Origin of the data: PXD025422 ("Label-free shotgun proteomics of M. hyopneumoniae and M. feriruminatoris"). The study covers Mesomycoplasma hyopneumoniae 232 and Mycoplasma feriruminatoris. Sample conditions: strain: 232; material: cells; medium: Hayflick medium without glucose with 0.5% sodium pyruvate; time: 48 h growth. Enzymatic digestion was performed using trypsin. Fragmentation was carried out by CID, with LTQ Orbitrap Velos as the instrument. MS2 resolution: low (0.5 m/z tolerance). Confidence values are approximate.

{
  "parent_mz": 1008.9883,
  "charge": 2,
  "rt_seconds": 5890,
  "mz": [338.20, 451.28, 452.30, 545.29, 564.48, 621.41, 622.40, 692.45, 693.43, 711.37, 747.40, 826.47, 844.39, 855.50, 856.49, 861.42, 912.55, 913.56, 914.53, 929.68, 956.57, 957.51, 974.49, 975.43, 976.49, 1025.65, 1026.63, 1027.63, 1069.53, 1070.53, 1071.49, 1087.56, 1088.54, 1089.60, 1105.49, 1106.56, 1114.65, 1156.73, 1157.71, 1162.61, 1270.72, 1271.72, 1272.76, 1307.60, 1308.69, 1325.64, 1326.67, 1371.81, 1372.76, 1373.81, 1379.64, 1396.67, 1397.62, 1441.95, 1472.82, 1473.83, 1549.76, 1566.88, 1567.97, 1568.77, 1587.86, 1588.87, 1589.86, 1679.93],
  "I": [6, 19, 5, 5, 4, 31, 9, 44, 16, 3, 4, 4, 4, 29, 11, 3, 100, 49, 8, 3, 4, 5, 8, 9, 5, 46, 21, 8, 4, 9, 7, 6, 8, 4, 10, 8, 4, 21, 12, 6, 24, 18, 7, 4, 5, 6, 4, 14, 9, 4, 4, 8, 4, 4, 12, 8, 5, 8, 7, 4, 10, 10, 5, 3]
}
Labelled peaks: 338.20 [y(2) +YR], 451.28 [y(3) +L], 564.48 [y(4) +I], 621.41 [y(5) +G], 692.45 [y(6) +A], 855.50 [y(7) +Y], 912.55 [y(8) +G], 1025.65 [y(9) +L], 1156.73 [y(10) +M], 1270.72 [y(11) +N], 1371.81 [y(12) +T], 1472.82 [y(13) +T], 1587.86 [y(14) +D], 545.29 [b(5)], 747.40 [b(7) +TT], 861.42 [b(8) +N], 1105.49 [b(10) +ML], 1162.61 [b(11) +G], 1325.64 [b(12) +Y], 1396.67 [b(13) +A], 1566.88 [b(15) +GI], 1679.93 [b(16) +L], 844.39 [b(8)-NH3], 974.49 [b(9)-H2O], 975.43 [b(9)-NH3], 1087.56 [b(10)-H2O], 1088.54 [b(10)-NH3], 1307.60 [b(12)-H2O], 1308.69 [b(12)-NH3], 1379.64 [b(13)-NH3], 1549.76 [b(15)-NH3], 452.30 [y(3) 13C], 622.40 [y(5) 13C], 693.43 [y(6) 13C], 856.49 [y(7) 13C], 913.56 [y(8) 13C], 976.49 [b(9)-NH3 13C], 1026.63 [y(9) 13C], 1089.60 [b(10)-NH3 13C], 1106.56 [b(10) 13C], 1157.71 [y(10) 13C], 1271.72 [y(11) 13C], 1326.67 [b(12) 13C], 1372.76 [y(12) 13C], 1397.62 [b(13) 13C], 1473.83 [y(13) 13C], 1567.97 [b(15) 13C], 1588.87 [y(14) 13C]
Rank 1: NDSLDTTNMLGYAGILYR
Confidence: 0.99
Other contenders: none
Modifications: none | Formula: C87H137N23O30S | Calculated monoisotopic mass: 2015.9622 Da | Intensity explained: 89% | Organism: Mesomycoplasma hyopneumoniae | Residues whose order the peaks leave open: N1-L4, Y17-R18